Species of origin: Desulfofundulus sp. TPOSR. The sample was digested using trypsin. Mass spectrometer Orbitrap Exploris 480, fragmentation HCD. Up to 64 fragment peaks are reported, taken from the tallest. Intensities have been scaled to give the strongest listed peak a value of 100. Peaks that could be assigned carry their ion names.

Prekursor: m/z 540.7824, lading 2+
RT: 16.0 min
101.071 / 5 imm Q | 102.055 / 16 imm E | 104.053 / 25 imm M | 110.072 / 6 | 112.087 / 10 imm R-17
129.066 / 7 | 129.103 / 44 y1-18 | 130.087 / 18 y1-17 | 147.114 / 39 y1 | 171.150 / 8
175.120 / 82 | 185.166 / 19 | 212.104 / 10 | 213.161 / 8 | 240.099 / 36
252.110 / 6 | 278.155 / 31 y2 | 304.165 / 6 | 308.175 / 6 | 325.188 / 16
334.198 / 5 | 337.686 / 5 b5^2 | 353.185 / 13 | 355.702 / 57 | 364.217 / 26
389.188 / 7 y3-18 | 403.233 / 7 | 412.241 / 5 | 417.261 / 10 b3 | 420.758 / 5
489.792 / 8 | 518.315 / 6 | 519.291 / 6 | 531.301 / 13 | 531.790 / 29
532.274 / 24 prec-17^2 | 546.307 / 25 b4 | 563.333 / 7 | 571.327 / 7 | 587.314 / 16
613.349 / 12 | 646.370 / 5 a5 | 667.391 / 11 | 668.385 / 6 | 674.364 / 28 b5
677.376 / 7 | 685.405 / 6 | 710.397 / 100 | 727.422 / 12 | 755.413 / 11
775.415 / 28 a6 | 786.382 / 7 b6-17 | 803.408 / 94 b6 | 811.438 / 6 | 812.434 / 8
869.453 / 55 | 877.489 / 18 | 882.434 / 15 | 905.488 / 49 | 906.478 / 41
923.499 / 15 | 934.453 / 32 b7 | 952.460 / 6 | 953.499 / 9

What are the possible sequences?
RFLEQEMK (99%)

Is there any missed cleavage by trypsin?
1 altogether: after R1.

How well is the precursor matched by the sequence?
Calculated m/z 540.7790 implies an error of +6.4 ppm.